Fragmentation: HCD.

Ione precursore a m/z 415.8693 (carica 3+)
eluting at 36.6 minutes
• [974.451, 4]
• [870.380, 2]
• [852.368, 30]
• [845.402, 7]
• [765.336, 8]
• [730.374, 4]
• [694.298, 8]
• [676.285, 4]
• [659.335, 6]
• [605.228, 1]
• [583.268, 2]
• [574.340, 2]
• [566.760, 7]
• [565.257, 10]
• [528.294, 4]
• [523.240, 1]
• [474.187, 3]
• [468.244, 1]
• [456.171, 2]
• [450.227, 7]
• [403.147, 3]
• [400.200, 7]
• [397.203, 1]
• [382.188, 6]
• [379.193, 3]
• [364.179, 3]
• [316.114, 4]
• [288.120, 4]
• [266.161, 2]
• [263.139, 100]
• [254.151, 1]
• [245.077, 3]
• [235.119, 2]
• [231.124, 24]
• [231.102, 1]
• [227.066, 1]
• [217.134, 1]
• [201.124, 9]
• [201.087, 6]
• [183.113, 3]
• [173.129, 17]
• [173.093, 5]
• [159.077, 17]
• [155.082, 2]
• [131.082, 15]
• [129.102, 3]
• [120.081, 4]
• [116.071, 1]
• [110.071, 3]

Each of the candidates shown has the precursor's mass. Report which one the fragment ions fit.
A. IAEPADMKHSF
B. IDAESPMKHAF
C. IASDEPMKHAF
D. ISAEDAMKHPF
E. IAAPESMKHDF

D, namely ISAEDAMKHPF. The matched b and y ions number 1 for A, 2 for B, 3 for C, 10 for D and 1 for E.

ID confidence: 99%
What each peak is: 263.139 is y2, 400.200 is y3, 528.294 is y4, 659.335 is y5, 730.374 is y6, 845.402 is y7, 974.451 is y8, 523.240 is y9++, 566.760 is y10++, 201.124 is b2, 382.188 is y3-H2O, 183.113 is b2-H2O, 254.151 is b3-H2O, 173.129 is a2, 131.082 is internal SA-CO, 159.077 is internal SA, 173.093 is internal AE-CO, 201.087 is internal AE, 227.066 is internal ED-H2O, 235.119 is internal HP, 245.077 is internal ED, 266.161 is internal KH, 288.120 is internal SAE, 316.114 is internal AED, 397.203 is internal MKH, 403.147 is internal SAED, 468.244 is internal AMKH, 110.071 is Imm-H, 120.081 is Imm-F